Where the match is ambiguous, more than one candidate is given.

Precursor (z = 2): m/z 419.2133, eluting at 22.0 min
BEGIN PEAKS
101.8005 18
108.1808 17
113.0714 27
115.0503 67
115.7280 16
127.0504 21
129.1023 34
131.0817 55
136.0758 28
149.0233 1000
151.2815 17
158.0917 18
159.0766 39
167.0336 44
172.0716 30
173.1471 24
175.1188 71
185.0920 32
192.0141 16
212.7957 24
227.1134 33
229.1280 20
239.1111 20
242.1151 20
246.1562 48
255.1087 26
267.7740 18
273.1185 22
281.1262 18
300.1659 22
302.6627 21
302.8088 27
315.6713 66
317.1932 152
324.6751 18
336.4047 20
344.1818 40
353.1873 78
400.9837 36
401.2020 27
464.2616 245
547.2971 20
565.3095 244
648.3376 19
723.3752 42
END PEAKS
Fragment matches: [(175.1188, "y(1)"), (246.1562, "y(2)"), (317.1932, "y(3)"), (464.2616, "y(4)"), (565.3095, "y(5)"), (723.3752, "y(7)"), (115.0503, "b(2)"), (172.0716, "b(3)"), (273.1185, "b(4)"), (158.0917, "y(1)-NH3"), (229.1280, "y(2)-NH3"), (300.1659, "y(3)-NH3"), (547.2971, "y(5)-H2O"), (324.6751, "y(6)-H2O++"), (353.1873, "y(7)-H2O++"), (255.1087, "b(4)-H2O")]
Rank 1: GGGTTFAAR
Probability correct: 99%
Modified residues: none
Formula: C35H56N12O12
Monoisotopic mass: 836.4141 Da
Precursor error: -2.4 ppm
Cleavages seen: 7 of 8
Order taken from the database: none

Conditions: The digestion used trypsin.